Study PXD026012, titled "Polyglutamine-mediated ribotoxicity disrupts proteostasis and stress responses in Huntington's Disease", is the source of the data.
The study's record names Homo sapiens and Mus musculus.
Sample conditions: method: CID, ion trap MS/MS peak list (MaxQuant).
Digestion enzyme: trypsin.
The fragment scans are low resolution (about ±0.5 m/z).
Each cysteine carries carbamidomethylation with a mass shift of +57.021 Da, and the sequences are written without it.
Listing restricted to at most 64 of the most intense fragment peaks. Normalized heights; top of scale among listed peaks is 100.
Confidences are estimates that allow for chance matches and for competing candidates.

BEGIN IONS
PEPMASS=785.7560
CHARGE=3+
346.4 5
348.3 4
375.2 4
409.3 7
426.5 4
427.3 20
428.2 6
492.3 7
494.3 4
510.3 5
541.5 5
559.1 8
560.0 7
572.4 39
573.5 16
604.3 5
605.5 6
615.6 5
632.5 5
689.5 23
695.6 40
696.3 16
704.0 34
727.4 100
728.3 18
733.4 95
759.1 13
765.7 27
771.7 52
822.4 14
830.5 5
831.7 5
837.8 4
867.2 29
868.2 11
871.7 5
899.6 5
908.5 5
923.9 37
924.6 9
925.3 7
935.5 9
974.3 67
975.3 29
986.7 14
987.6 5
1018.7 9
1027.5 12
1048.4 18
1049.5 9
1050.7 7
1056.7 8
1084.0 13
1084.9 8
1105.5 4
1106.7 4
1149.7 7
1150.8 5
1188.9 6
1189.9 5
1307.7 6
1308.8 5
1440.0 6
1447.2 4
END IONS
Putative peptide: [Carbamyl]-DIHTLAQLISAYSLVDPEKAK (0.80); anything else (0.20)
Neutral mass: 2354.246 Da
Assigned peaks: y3 at 346.4, b3 at 409.3, b4-18 at 492.3, b4 at 510.3, y5 at 572.4, y5 13C at 573.5, b5-18 at 605.5, y19-18^3+ at 689.5, y19^3+ at 695.6, y20^3+ at 733.4, b7 at 822.4, y15^2+ at 831.7, y16^2+ at 867.2, y8 at 899.6, y17^2+ at 923.9, b8 at 935.5, y18^2+ at 974.3, y9 at 986.7, y9 13C at 987.6, b9 at 1048.4, b9 13C at 1049.5, y10 at 1149.7, y10 13C at 1150.8, y12 at 1307.7, y12 13C at 1308.8